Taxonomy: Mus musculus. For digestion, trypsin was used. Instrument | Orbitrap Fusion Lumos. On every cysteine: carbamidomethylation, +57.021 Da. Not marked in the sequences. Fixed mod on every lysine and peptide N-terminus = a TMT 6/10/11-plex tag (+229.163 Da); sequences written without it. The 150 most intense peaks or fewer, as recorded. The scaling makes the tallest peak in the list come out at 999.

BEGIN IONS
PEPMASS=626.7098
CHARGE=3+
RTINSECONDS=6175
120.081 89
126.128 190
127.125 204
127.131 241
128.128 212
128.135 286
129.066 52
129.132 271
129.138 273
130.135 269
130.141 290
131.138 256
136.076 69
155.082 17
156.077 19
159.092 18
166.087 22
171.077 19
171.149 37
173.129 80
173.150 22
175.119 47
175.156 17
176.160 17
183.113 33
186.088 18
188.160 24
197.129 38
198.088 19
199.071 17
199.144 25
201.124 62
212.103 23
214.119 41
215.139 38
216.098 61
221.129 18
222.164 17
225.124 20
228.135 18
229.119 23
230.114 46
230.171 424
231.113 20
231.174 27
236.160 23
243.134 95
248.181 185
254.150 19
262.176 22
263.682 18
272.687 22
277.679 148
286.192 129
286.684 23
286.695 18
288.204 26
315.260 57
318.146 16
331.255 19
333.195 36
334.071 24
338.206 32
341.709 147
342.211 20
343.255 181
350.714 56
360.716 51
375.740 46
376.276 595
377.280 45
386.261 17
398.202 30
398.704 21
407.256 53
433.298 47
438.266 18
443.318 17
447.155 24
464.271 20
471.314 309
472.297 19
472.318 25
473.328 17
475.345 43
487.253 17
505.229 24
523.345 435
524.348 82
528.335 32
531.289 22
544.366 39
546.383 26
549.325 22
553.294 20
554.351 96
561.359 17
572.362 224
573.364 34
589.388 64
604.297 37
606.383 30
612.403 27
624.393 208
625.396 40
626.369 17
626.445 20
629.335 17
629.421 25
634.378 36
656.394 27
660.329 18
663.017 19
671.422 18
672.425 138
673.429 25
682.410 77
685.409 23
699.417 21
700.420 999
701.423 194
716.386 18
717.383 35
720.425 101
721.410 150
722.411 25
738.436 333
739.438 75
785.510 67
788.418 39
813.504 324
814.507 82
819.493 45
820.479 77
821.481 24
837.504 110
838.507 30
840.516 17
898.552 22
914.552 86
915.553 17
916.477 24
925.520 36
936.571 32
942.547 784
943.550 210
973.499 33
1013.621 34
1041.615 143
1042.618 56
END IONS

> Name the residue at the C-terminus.
K, lysine.

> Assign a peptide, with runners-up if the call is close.
1. IQTQIEVVNTFK [99%]

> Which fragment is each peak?
376.276 → y1
523.345 → y2
262.176 → y2^2
624.393 → y3
738.436 → y4
837.504 → y5
936.571 → y6
343.255 → b1
471.314 → b2
572.362 → b3
700.420 → b4
813.504 → b5
942.547 → b6
1041.615 → b7
606.383 → y3-H2O
720.425 → y4-H2O
721.410 → y4-NH3
360.716 → y4-H2O^2
819.493 → y5-H2O
820.479 → y5-NH3
554.351 → b3-H2O
682.410 → b4-H2O
925.520 → b6-NH3
315.260 → a1
443.318 → a2
544.366 → a3
672.425 → a4
785.510 → a5
914.552 → a6
1013.621 → a7
171.149 → int(VV-CO)
198.088 → int(NT-H2O)
199.144 → int(VV)
201.124 → int(EV-CO)
212.103 → int(QT-H2O)
214.119 → int(VN)
215.139 → int(IE-CO)
216.098 → int(NT)
225.124 → int(IE-H2O)
229.119 → int(EV)
230.114 → int(QT)
243.134 → int(IE)
120.081 → imm F
230.171 → tag ion
126.128 → reporter ion
127.125 → reporter ion
127.131 → reporter ion
128.128 → reporter ion
128.135 → reporter ion
129.132 → reporter ion
129.138 → reporter ion
130.135 → reporter ion
130.141 → reporter ion
131.138 → reporter ion
231.174 → tag ion iso1
377.280 → y1 iso1
472.318 → b2 iso1
524.348 → y2 iso1
573.364 → b3 iso1
625.396 → y3 iso1
673.429 → a4 iso1
701.423 → b4 iso1
722.411 → y4-NH3 iso1
739.438 → y4 iso1
814.507 → b5 iso1
821.481 → y5-NH3 iso1
838.507 → y5 iso1
915.553 → a6 iso1
943.550 → b6 iso1
1042.618 → b7 iso1

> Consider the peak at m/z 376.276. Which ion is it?
The ion y1 gives the peak at m/z 376.276; it corresponds to the last residue (K), charge 1+.

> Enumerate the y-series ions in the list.
y1, y2, y3, y4, y5 and y6.

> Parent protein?
Calcium-transporting ATPase (Atp2b2, S4R1C4), residues 1092 to 1103.